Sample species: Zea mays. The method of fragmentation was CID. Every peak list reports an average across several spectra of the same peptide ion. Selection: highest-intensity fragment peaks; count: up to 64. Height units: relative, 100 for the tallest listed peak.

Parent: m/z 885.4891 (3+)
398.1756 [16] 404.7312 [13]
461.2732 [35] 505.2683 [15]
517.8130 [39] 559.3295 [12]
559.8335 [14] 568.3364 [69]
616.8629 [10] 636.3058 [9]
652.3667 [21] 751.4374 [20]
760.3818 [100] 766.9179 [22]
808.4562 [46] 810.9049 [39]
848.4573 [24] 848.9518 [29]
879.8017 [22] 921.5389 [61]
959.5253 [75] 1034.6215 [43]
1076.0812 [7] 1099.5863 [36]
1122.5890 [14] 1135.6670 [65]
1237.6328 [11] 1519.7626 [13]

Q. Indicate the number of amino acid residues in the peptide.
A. Residue count: 23.

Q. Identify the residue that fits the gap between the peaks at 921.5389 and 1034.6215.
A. It works out to 113.0826, which fits leucine or isoleucine (L/I) (residue mass 113.0841).

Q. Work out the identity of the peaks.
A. 505.27 is y4; 636.31 is y5; 959.53 is y8; 1122.59 is y9; 1519.76 is y12; 760.38 is y12(2+); 810.90 is y13(2+); 652.37 is b6; 751.44 is b7; 808.46 is b8; 404.73 is b8(2+); 921.54 is b9; 461.27 is b9(2+); 1034.62 is b10; 517.81 is b10(2+); 1135.67 is b11; 568.34 is b11(2+); 616.86 is b12(2+); 766.92 is b14(2+); 848.46 is b15(2+); 559.33 is b11-H2O(2+); 879.80 is p-NH3(3+); 398.18 is PWN internal; 559.83 is b11-H2O(2+)+i; 848.95 is b15(2+)+i

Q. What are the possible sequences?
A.
- REPIGVVGLITPWNYPLLMATWK	confident

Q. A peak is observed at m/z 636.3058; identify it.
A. Ion: y5. m/z: 636.3058. Corresponds to the last 5 residues (MATWK), charge 1+.